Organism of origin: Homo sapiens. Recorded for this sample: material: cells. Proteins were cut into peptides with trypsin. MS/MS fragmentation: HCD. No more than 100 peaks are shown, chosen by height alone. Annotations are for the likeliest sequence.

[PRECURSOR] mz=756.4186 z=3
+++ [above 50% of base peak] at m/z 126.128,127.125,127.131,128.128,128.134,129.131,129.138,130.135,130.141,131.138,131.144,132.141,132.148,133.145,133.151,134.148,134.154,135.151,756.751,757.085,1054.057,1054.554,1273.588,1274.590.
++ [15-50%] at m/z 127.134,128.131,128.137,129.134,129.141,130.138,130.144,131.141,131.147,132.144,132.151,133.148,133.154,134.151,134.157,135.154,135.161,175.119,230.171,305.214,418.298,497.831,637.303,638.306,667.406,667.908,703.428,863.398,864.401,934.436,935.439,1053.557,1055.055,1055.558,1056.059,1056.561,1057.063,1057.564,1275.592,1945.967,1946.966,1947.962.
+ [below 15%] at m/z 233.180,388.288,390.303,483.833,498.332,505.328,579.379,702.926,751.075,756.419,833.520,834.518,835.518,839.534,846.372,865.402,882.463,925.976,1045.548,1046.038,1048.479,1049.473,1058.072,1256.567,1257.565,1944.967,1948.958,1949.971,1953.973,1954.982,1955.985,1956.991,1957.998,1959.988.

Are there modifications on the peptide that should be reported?
Yes. Modification list: a TMTpro tag on the N-terminus and a TMTpro tag on K4.

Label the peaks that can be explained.
tag reporter: 134.15
tag reporter: 133.15
tag reporter: 133.15
tag reporter: 132.14
tag reporter: 132.15
tag reporter: 131.14
tag reporter: 134.15
y11 13C: 1274.59
tag reporter: 130.14
tag reporter: 135.15
tag reporter: 129.14
tag reporter: 129.13
tag reporter: 128.13
tag reporter: 126.13
tag reporter: 127.13
tag reporter: 130.14
tag reporter: 131.14
tag reporter: 128.13
tag reporter: 127.13
y11: 1273.59
y5: 637.30
y7: 863.40
y7 13C: 864.40
tag reporter: 133.15
tag reporter: 134.16
tag reporter: 132.14
tag reporter: 135.16
y11 13C2: 1275.59
tag reporter: 134.15
tag reporter: 133.15
b4²⁺: 497.83
tag reporter: 132.15
tag reporter: 130.14
tag reporter: 135.15
tag reporter: 131.14
tag reporter: 128.14
y8: 934.44
y1: 175.12
y5 13C: 638.31
tag reporter: 129.14
tag reporter: 127.13
tag reporter: 131.15
tag reporter: 129.13
b1: 418.30
tag reporter: 128.13
tag reporter: 130.14
whole tag: 305.21
b8²⁺ 13C: 703.43
b7²⁺: 667.41
y8 13C: 935.44
b7²⁺ 13C: 667.91
b4²⁺ 13C: 498.33
b8²⁺: 702.93
y9 13C: 1049.47
b2: 505.33
a1: 390.30
precursor³⁺: 756.42
y9: 1048.48
y7 13C2: 865.40
y11-NH3 13C: 1257.57
y7-NH3: 846.37
y11-NH3: 1256.57

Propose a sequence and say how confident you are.
(+304.21)-LSGK(+304.21)PQNAPEGYQNR (0.99)

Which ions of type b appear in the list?
b1, b2, b4, b7 and b8.

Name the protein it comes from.
Cell division cycle protein 20 homolog (CDC20, Q12834), residues 133 to 147.